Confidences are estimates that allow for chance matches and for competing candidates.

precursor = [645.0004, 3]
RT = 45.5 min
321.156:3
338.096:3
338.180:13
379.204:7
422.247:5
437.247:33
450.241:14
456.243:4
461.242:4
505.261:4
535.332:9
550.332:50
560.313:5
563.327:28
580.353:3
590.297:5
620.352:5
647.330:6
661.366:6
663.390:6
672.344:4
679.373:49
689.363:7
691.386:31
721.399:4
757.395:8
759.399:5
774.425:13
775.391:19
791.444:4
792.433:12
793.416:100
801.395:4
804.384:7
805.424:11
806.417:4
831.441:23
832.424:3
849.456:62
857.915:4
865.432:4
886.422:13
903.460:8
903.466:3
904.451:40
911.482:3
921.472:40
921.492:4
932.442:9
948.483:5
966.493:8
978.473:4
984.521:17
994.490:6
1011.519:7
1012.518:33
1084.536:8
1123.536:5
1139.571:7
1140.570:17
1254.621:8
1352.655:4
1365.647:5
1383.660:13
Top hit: ALQHIQTGYQNELVYR [99%]
Mods: none; Elemental formula: C86H133N25O26; Cleavages seen: 11 of 15; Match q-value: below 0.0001; Measured neutral mass: 1931.979 Da
Ion assignments: 338.180 (y(2)); 437.247 (y(3)); 550.332 (y(4)); 679.373 (y(5)); 793.416 (y(6)); 921.472 (y(7)); 461.242 (y(7)(2+)); 1084.536 (y(8)); 450.241 (b(4)); 563.327 (b(5)); 691.386 (b(6)); 792.433 (b(7)); 849.456 (b(8)); 1012.518 (b(9)); 1140.570 (b(10)); 1254.621 (b(11)); 1383.660 (b(12)); 321.156 (y(2)-NH3); 661.366 (y(5)-H2O); 903.466 (y(7)-H2O); 904.451 (y(7)-NH3); 1352.655 (y(11)-H2O); 774.425 (b(7)-H2O); 831.441 (b(8)-H2O); 832.424 (b(8)-NH3); 1123.536 (b(10)-NH3); 1365.647 (b(12)-H2O); 422.247 (a(4)); 535.332 (a(5)); 663.390 (a(6)); 984.521 (a(9)); 379.204 (LQH internal); 456.243 (NELV internal); 505.261 (ELVY internal)

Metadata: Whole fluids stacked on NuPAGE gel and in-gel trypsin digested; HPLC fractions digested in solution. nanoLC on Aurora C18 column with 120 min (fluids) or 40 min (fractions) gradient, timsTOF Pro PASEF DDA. The enzyme used for digestion was trypsin. Instrument: timsTOF Pro.